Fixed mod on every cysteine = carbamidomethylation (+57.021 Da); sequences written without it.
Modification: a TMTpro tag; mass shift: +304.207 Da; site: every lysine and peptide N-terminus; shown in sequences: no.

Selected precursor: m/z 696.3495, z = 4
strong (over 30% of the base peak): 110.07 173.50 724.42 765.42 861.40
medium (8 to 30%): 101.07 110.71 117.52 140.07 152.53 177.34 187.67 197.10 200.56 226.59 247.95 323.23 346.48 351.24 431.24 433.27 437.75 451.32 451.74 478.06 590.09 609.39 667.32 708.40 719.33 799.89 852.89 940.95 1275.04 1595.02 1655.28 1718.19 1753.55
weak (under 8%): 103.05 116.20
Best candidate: QFQGHTDGASCIDISHDGTK (99%)
PTMs: only the fixed ones
Mass error: +1.9 ppm
From protein: Transducin-like enhancer protein 3 (Tle3, Q08122)
Protein positions: 613-632
Organism: Mus musculus
Measured neutral mass: 2781.369 Da
Order not shown by the fragments: F2-Q3, T6-S10, C11-D13, I14-S15, G18-T19
Annotated peaks: 451.32 is y1, 609.39 is y3, 724.42 is y4, 431.24 is y5^2+, 940.95 is y15^2+, 433.27 is b1, 708.40 is b3, 765.42 is b4, 451.74 is b5^2+, 667.32 is b10^2+, 861.40 is b13^2+, 852.89 is b13-17^2+, 101.07 is Q immonium, 110.07 is H immonium

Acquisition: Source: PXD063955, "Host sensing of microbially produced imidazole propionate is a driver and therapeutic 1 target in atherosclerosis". Organism(s): Mus musculus. The protease here was trypsin. MS/MS on Orbitrap Fusion, fragmentation by HCD.